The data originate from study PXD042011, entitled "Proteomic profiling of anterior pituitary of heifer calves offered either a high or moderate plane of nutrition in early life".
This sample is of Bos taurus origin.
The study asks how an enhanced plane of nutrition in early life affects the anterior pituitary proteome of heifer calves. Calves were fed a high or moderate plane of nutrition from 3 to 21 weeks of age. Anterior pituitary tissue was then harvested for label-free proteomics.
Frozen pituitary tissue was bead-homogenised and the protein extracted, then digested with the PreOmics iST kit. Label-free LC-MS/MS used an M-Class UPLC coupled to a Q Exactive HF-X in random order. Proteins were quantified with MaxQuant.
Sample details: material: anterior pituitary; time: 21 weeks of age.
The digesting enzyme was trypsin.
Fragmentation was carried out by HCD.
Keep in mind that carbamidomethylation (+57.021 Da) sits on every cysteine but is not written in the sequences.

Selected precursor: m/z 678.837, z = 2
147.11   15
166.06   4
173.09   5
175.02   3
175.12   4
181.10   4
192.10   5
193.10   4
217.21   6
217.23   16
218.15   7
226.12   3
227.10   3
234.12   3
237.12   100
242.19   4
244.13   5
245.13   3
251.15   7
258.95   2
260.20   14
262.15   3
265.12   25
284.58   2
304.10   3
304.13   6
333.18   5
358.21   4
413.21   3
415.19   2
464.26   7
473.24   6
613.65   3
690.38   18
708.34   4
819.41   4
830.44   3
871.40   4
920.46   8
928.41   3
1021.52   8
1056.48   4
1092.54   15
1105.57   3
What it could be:
#1 TYATTEPFIDAK, near certain
Mods: none | Monoisotopic mass: 1355.6609 Da | Matched intensity: 63% | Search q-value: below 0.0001 | Species: Bos taurus | Neutral mass: 1355.659 Da
Explained peaks: 147.11 y1 | 218.15 y2 | 333.18 y3 | 690.38 y6 | 819.41 y7 | 920.46 y8 | 1021.52 y9 | 1092.54 y10 | 265.12 b2 | 237.12 a2 | 173.09 AT internal | 227.10 EP internal | 245.13 PF internal | 358.21 PFI internal | 473.24 PFID internal